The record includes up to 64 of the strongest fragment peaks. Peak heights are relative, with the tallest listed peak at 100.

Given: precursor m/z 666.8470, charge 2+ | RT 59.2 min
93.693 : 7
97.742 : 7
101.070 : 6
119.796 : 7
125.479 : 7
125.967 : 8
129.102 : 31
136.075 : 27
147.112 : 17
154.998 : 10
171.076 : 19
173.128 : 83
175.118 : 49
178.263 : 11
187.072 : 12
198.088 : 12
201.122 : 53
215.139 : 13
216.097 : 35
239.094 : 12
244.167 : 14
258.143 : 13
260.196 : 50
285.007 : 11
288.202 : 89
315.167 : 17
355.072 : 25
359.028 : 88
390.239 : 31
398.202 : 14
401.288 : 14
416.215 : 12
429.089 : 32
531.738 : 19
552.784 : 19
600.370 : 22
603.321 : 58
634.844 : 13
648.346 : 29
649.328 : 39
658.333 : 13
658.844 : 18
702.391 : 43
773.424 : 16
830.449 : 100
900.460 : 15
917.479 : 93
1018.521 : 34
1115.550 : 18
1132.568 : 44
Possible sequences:
#1 SINTSGAVSNNIR [0.99]
Modified residues: none; Elemental formula: C53H93N19O21; Precursor error: +0.1 ppm; Measured neutral mass: 1331.679 Da; Order taken from the database: S1-I2, S9-N11
Fragment matches:
| m/z | ion |
|---|---|
| 173.128 | a2 |
| 175.118 | y1 |
| 198.088 | internal NT-H2O |
| 201.122 | b2 |
| 216.097 | internal NT |
| 258.143 | internal AVS |
| 288.202 | y2 |
| 315.167 | b3 |
| 398.202 | b4-H2O |
| 416.215 | b4 |
| 603.321 | y5 |
| 658.333 | parent-NH3^2 |
| 702.391 | y6 |
| 773.424 | y7 |
| 830.449 | y8 |
| 900.460 | y9-NH3 |
| 917.479 | y9 |
| 1018.521 | y10 |
| 1115.550 | y11-NH3 |
| 1132.568 | y11 |

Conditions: Sample conditions: organism: Saccharomyces cerevisiae. For digestion, trypsin was used. Note that fragmentation was by HCD.